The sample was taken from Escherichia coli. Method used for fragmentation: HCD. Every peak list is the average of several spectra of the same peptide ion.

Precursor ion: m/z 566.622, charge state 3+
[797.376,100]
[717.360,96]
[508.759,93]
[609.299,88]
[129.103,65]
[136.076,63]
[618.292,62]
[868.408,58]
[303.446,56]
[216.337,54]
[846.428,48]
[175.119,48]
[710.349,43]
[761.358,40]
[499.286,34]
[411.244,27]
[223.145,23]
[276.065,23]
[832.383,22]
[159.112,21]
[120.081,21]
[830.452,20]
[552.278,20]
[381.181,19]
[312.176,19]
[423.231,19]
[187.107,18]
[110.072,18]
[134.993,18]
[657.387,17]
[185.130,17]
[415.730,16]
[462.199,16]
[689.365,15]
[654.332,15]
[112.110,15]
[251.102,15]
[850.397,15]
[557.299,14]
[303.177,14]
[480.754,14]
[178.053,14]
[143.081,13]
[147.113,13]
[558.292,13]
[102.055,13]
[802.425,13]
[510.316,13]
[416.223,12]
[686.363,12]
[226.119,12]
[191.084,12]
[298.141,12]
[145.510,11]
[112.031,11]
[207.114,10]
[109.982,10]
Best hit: SMKDGVVLASTGETFR, probability 0.99
Mods: none; Molecular formula: C72H120N20O25S; Theoretical neutral mass: 1696.8454 Da; Intensity explained: 42%
Labelled peaks:
[797.376,100] = y(7)
[717.360,96] = b(7)
[508.759,93] = ?
[609.299,88] = y(5)
[129.103,65] = ?
[136.076,63] = ?
[618.292,62] = b(6)
[868.408,58] = y(8)
[303.446,56] = ?
[216.337,54] = ?
[846.428,48] = ?
[175.119,48] = y(1)
[710.349,43] = y(6)
[761.358,40] = ?
[499.286,34] = ?
[411.244,27] = ?
[223.145,23] = ?
[276.065,23] = ?
[832.383,22] = ?
[159.112,21] = ?
[120.081,21] = imm(F)
[830.452,20] = b(8)
[552.278,20] = y(4)
[381.181,19] = ?
[312.176,19] = ?
[423.231,19] = y(3)
[187.107,18] = ?
[110.072,18] = ?
[134.993,18] = ?
[657.387,17] = ?
[185.130,17] = int. LA
[415.730,16] = b(8)^2+
[462.199,16] = b(4)
[689.365,15] = a(7)
[654.332,15] = ?
[112.110,15] = ?
[251.102,15] = ?
[850.397,15] = y(8)-H2O
[557.299,14] = ?
[303.177,14] = ?
[480.754,14] = ?
[178.053,14] = ?
[143.081,13] = ?
[147.113,13] = ?
[558.292,13] = ?
[102.055,13] = imm(E)
[802.425,13] = ?
[510.316,13] = ?
[416.223,12] = ?
[686.363,12] = ?
[226.119,12] = ?
[191.084,12] = a(2)
[298.141,12] = ?
[145.510,11] = ?
[112.031,11] = ?
[207.114,10] = ?
[109.982,10] = ?